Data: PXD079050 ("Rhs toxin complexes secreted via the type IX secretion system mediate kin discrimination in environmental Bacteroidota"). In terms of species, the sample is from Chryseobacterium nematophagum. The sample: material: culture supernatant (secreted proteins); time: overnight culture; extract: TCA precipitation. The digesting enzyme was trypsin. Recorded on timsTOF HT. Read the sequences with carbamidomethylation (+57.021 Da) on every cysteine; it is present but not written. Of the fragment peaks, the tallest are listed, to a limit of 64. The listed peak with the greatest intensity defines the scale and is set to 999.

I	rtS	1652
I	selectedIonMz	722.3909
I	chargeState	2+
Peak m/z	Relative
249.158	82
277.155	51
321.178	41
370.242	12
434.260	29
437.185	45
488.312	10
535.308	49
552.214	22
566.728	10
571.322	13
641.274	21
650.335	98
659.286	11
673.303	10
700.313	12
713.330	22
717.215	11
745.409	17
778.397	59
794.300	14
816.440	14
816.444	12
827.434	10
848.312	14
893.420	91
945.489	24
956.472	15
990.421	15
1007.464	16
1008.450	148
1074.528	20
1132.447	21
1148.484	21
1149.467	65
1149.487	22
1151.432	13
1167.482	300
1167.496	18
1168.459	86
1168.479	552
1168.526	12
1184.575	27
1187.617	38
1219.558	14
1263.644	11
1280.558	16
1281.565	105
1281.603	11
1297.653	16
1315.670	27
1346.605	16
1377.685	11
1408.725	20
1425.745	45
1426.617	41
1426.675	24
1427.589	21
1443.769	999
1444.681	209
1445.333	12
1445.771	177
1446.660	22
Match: KQLEEAGAEVELK (fairly confident, 90%)
PTMs: none
Calculated monoisotopic mass: 1442.7617 Da
Bonds covered: 10 of 12
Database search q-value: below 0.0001
Species: Chryseobacterium nematophagum
Stretches of unproven order: G7-A8, V10-E11
Fragment assignments: 488.31 y4+; 745.41 y7+; 816.44 y8+; 945.49 y9+; 1074.53 y10+; 1187.62 y11+; 1315.67 y12+; 370.24 b3+; 827.43 b8+; 956.47 b9+; 1184.58 b11+; 1297.65 b12+; 1443.77 precursor+